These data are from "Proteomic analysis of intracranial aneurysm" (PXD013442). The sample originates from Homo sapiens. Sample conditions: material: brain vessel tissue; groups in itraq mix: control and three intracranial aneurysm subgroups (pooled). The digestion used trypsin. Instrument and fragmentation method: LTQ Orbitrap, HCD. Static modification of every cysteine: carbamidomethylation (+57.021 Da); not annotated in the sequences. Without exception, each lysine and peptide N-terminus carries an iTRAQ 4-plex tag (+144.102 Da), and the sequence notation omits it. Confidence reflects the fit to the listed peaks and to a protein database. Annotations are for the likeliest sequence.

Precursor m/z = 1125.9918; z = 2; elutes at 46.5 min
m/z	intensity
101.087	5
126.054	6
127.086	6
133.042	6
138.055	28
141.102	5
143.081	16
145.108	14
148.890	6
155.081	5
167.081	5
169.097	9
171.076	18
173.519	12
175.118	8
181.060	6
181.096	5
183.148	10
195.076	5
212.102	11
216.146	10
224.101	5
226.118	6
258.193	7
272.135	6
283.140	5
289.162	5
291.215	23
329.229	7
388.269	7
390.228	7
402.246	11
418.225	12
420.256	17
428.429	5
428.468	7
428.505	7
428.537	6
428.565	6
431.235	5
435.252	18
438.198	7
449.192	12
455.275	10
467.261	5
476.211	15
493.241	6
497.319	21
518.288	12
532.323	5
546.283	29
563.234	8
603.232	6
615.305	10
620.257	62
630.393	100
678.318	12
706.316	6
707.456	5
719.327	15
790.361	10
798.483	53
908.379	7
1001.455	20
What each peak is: 175.118 = y1 | 289.162 = y2 | 449.192 = y3 | 563.234 = y4 | 620.257 = y5 | 719.327 = y6 | 790.361 = y7 | 1001.455 = y9 | 258.193 = b1 | 418.225 = b2 | 546.283 = b3 | 706.316 = b4 | 908.379 = b6 | 272.135 = y2-NH3 | 603.232 = y5-NH3 | 390.228 = a2 | 518.288 = a3 | 678.318 = a4 | 283.140 = internal PNA | 133.042 = immonium C(cam) | 145.108 = cleaved tag
Potential peptides:
1. LCQCSDNIDPNAVGNCNR (99%)
Share of listed intensity explained: 34%
Residues whose order the peaks leave open: S5-D6, N7-D9, P10-N11